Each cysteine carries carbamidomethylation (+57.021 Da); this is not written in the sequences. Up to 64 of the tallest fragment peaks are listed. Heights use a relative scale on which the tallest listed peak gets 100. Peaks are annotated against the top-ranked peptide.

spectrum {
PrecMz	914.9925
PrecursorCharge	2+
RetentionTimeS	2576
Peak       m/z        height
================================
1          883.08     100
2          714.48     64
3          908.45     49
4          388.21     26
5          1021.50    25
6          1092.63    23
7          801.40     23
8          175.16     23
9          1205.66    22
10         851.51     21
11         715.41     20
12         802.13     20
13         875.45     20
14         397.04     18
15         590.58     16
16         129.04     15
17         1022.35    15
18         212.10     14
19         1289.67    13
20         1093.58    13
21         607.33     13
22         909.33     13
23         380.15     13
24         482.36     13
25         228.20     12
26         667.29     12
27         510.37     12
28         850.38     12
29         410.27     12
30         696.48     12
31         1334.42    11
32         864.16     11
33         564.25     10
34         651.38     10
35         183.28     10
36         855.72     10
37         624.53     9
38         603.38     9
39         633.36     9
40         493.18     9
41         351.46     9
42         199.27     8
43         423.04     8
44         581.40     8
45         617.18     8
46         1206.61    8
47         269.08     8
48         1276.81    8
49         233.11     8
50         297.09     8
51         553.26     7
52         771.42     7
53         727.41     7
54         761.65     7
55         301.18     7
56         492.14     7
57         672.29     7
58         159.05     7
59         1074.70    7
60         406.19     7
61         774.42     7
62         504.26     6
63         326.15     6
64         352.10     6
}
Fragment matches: y1 = 175.16; y6 = 504.26; y8 = 714.48; y9 = 851.51; y10 = 908.45; y11 = 1021.50; y12 = 1092.63; y13 = 1205.66; y13++ = 603.38; y14 = 1276.81; y18++ = 801.40; b2 = 228.20; b6 = 553.26; y12-H2O = 1074.70; b7-NH3 = 607.33; a3 = 297.09; y8 isotope = 715.41; y10 isotope = 909.33; y11 isotope = 1022.35; y12 isotope = 1093.58; y13 isotope = 1206.61
Best match: LNPNGGAIALGHPLGGSGAR (prob. 0.99)
Modifications: none | Chemical formula: C78H129N27O24 | Precursor error: +0.0 ppm | Backbone bonds with an ion: 10 of 19 | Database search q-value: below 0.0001 | Source protein: Acyl-CoA dehydrogenase (MSMEG_5199, A0R2Q7) | Protein positions: 330-349 | Protein's organism: Mycolicibacterium smegmatis | Observed mass: 1827.970 Da | Stretches of unproven order: L1-N2, P3-G6, P13-L14, G15-A19

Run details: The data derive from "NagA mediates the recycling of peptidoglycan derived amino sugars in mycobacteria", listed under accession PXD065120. The sample analysed here came from Mycolicibacterium smegmatis. Sample details: material: whole cells; medium: Middlebrook 7H9; time: mid-exponential phase (OD600 0.8); genotype: nagA deletion mutant. Digest: trypsin. The data come from Orbitrap Fusion. Fragment masses are of low resolution, good to about 0.5 m/z.